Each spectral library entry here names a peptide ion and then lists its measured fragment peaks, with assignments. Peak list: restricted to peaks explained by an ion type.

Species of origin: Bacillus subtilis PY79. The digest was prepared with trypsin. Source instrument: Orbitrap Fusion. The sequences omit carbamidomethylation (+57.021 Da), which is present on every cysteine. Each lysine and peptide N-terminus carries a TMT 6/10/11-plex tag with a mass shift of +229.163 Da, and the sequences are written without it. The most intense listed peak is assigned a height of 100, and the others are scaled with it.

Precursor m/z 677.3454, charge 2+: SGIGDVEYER
(102.06, 10) <imm(E)>
(136.08, 26) <imm(Y)>
(158.09, 8) <y1-NH3>
(175.12, 55) <y1>
(229.12, 5) <internal-VE>
(230.17, 54) <intact tag>
(265.12, 9) <internal-EY-CO>
(287.14, 6) <y2-NH3>
(289.21, 6) <a1>
(293.11, 8) <internal-EY>
(304.16, 5) <y2>
(317.20, 11) <b1>
(374.23, 14) <b2>
(450.20, 10) <y3-NH3>
(459.31, 12) <a3>
(467.23, 23) <y3>
(487.31, 14) <b3>
(544.33, 8) <b4>
(659.36, 100) <b5>
(695.34, 70) <y5>
(730.43, 4) <a6>
(758.43, 22) <b6>
(810.37, 6) <y6>
(859.47, 10) <a7>
(867.39, 11) <y7>
(887.47, 58) <b7>
(1022.54, 5) <a8>
(1037.49, 18) <y9>
(1050.53, 9) <b8>
Confidence in the match: 99%

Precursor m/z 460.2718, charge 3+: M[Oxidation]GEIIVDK
(102.06, 9) <imm(E)>
(230.17, 100) <intact tag>
(300.16, 6) <internal-GEI>
(376.28, 81) <y1>
(434.23, 6) <b2>
(473.29, 12) <y6²⁺>
(491.30, 41) <y2>
(499.27, 46) <b3-CH4SO>
(563.27, 53) <b3>
(590.37, 32) <y3>
(612.36, 22) <b4-CH4SO>
(648.36, 9) <a4>
(676.36, 29) <b4>
(789.44, 5) <b5>
Confidence in the match: 99%